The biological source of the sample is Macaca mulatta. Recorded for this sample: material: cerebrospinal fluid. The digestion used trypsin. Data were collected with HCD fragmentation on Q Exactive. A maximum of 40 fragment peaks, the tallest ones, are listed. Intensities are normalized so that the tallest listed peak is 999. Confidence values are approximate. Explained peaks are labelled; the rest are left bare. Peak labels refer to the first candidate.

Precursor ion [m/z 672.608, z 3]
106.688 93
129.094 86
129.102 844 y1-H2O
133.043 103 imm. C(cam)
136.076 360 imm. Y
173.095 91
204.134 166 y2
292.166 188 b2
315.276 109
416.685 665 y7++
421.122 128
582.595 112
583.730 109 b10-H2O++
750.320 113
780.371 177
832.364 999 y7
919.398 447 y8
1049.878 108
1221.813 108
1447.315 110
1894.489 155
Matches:
1. YKDGDQC[Carbamidomethyl]ETSPC[Carbamidomethyl]QNEGK (probable)
Monoisotopic mass: 2014.7997 Da
Share of listed intensity explained: 74%
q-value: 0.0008